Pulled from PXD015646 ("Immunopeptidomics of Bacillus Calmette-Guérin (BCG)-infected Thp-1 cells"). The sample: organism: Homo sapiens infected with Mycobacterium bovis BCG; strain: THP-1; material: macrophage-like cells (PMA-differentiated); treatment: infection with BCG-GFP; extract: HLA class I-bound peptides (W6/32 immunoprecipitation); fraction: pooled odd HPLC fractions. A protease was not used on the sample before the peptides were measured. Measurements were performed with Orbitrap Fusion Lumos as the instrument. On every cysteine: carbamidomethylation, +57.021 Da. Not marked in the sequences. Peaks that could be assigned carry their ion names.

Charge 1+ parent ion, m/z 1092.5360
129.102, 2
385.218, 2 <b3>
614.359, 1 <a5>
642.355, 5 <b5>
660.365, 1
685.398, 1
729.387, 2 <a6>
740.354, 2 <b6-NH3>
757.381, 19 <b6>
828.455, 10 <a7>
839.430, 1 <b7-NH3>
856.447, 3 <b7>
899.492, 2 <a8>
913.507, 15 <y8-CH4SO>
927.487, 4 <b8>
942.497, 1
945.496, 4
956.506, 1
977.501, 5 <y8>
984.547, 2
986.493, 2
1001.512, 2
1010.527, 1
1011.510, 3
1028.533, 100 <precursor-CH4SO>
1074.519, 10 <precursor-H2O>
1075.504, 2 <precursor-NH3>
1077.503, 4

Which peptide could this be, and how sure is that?
DLRKEDVAM(+15.99) (confidence 0.99)

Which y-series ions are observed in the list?
y8.

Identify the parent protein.
Methyl-CpG-binding domain protein 4 (MBD4, O95243, Homo sapiens), residues 33 to 41.